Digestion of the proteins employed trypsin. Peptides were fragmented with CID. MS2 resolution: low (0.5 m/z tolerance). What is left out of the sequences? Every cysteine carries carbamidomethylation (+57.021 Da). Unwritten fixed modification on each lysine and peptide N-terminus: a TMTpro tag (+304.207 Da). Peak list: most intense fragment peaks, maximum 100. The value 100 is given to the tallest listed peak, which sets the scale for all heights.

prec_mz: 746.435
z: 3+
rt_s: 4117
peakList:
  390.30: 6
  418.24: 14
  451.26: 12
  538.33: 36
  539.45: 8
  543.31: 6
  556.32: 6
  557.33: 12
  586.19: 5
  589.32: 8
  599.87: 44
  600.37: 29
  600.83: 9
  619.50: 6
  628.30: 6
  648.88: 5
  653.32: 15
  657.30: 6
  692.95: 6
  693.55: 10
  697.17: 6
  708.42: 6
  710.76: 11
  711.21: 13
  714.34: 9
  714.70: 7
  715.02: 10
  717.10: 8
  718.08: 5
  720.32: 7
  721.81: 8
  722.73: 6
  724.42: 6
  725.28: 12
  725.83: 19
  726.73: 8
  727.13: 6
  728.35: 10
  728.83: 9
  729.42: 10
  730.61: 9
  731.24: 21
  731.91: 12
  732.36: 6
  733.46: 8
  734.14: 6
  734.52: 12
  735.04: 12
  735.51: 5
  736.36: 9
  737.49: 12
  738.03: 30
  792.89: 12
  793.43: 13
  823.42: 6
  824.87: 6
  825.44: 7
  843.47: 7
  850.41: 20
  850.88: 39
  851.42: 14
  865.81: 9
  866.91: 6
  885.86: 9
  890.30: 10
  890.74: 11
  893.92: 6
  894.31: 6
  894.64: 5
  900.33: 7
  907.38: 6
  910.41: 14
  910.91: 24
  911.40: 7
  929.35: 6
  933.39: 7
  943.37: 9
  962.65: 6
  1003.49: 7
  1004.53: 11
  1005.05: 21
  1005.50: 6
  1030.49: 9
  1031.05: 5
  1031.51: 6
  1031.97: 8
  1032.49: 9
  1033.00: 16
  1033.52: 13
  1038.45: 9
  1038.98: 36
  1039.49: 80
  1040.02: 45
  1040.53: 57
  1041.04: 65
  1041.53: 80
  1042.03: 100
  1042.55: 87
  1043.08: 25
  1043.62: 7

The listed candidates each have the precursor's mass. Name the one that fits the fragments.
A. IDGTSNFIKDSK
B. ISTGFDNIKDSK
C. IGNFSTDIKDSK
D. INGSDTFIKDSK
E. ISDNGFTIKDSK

IGNFSTDIKDSK, candidate C. The b and y ions that match come to 13 for A, 14 for B, 16 for C, 14 for D and 14 for E.

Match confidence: 99%
Fragment matches:
y1 451.26
y2 538.33
y3 653.32
y5++ 599.87
y11++ 910.41
b1 418.24
b3 589.32
b4 736.36
b5 823.42
b7 1039.49
b9++ 793.43
b10++ 850.88
b11++ 893.92
a1 390.30
y2 M+1 539.45